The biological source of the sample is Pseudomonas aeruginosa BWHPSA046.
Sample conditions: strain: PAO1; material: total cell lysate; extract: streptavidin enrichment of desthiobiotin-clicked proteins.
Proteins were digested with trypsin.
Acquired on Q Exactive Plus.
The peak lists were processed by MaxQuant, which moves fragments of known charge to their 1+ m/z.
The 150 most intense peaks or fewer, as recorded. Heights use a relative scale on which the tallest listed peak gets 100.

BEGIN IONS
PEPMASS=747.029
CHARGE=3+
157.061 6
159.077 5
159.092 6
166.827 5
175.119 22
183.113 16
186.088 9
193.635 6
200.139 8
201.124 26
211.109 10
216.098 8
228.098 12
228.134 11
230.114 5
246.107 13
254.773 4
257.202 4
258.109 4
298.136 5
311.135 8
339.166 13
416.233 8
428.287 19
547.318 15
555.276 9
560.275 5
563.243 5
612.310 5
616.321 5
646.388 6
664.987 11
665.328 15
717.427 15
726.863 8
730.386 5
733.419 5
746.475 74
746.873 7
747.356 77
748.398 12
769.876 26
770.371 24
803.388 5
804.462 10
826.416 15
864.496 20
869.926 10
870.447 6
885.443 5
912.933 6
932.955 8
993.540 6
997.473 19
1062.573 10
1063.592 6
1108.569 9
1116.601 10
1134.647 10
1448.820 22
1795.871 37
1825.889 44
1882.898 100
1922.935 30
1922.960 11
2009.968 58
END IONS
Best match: EVQSGSLSLNDYDFQRPGAR
Chance of being right: 90%
Close rivals: n/a
Theoretical neutral mass: 2238.0665 Da
Cleavages seen: 9 of 19
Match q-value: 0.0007
Protein match: Type VI secretion system spike protein VgrG1b (vgrG1b, Q9I737)
Location: 221-240
Organism: Pseudomonas aeruginosa
Neutral mass: 2238.065 Da
Order not shown by the fragments: E1-Q3, S8-D11, Y12-D13, F14-G18
Marked peaks: 175.119 y1 | 201.124 a2 | 211.109 b2-18 | 339.166 b3-18 | 416.233 y7(2+) | 555.276 y9(2+) | 769.876 y13(2+) | 770.371 y13(2+) 13C | 826.416 y14(2+) | 869.926 y15(2+) | 932.955 y17-18(2+) | 997.473 b18(2+) | 1795.871 y16 | 1882.898 y17